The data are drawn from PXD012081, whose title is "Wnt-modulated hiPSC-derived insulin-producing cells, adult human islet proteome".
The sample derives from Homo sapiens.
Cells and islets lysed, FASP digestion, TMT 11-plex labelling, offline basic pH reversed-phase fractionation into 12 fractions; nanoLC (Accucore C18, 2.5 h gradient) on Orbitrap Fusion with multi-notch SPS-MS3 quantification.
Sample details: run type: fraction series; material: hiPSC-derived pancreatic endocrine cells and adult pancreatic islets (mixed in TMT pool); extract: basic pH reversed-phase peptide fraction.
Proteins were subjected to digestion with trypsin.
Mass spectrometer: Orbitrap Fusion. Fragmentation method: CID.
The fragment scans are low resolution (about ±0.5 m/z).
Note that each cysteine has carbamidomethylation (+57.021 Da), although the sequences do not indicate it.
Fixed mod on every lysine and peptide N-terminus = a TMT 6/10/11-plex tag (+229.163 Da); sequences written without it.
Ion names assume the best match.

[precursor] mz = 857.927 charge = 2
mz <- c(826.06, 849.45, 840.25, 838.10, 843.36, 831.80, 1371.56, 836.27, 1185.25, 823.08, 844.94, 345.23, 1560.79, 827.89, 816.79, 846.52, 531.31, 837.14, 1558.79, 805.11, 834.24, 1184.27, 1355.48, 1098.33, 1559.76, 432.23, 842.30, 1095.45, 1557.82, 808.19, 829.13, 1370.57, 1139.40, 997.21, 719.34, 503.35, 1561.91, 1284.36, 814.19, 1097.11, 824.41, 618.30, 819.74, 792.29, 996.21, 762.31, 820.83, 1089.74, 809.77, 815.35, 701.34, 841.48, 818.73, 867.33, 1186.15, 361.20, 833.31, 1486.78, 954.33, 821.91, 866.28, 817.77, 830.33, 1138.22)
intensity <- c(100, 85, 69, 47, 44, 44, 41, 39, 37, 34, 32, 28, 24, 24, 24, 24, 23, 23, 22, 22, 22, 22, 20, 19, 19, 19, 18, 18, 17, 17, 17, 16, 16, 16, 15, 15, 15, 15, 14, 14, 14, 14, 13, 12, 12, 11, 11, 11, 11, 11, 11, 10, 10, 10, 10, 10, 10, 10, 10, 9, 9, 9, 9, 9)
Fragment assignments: 361.20 y3 +SVR | 762.31 y7 | 849.45 y8 +S | 1370.57 y13 | 345.23 b1 +D | 432.23 b2 +S | 531.31 b3 +V | 618.30 b4 +S | 719.34 b5 +T | 866.28 b6 +F | 701.34 b5-H2O | 503.35 a3
Proposed peptides:
1) DSVSTFSGQSESVR | 99%
Monoisotopic mass: 1713.8372 Da | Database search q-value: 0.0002 | Species: Homo sapiens | Stretches of unproven order: G8-E11, S12-R14